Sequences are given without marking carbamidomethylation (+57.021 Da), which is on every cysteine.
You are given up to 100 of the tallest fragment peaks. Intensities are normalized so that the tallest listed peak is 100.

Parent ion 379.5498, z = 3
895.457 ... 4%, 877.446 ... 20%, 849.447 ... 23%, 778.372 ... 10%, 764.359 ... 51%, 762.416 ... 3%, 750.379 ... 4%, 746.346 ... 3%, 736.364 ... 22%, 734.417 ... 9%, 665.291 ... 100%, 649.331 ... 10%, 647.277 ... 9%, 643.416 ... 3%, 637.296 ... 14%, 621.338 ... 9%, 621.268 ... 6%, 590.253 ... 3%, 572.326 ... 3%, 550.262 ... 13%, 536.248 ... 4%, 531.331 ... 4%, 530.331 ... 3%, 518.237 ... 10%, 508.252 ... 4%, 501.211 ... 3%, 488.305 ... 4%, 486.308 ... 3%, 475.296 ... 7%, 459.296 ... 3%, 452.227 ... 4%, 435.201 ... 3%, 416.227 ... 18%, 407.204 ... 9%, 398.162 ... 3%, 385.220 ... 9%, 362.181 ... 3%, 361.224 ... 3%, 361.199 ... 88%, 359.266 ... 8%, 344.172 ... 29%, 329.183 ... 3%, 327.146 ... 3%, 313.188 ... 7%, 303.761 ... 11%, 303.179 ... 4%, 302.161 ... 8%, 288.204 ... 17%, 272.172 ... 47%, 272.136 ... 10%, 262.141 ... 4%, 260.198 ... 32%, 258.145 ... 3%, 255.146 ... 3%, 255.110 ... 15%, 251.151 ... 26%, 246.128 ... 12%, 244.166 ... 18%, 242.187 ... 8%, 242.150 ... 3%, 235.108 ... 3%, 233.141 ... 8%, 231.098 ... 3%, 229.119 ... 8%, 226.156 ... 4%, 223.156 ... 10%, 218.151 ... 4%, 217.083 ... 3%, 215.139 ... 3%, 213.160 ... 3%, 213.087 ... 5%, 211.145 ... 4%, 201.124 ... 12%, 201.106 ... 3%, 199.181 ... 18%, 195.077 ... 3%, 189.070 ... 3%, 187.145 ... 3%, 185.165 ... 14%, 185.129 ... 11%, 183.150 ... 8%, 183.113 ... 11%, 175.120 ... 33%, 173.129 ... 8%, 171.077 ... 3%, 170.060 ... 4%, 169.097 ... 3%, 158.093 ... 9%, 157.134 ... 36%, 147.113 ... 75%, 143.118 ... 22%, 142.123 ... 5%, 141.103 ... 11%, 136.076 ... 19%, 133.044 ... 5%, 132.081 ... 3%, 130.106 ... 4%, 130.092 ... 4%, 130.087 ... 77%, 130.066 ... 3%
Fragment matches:
130.087 → y1-NH3
147.113 → y1
260.198 → y2
849.447 → a7
877.446 → b7
136.076 → imm(Y)
550.262 → internal RYTE
201.124 → a2
778.372 → b6
649.331 → b5
385.220 → b3
734.417 → y6-H2O
621.338 → a5
242.187 → y2-H2O
359.266 → y3
229.119 → b2
750.379 → a6
536.248 → internal DRYT
488.305 → y4
435.201 → internal DRY
572.326 → y5-NH3
Best candidate: IDRYTEVLK
ID confidence: 0.99
Formula: C51H85N13O16; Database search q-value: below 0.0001; Protein: Large ribosomal subunit protein uL13 (RPL13A, A0A9L0TAF8); Residues whose order the peaks leave open: I1-D2, Y4-T5

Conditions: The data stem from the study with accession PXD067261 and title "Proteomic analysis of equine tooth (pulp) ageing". The specimen is from Equus caballus. Label-free proteomics of horse cheek tooth dental pulp to characterise protein changes with ageing and dental disease. Teeth came from mature adult, old healthy and diseased (apical infection) horses, with old healthy teeth as age-matched controls for disease. Sample conditions: material: dental pulp of cheek tooth; extract: guanidine hydrochloride extract. Protein cleavage by trypsin. Data were collected on Q Exactive HF.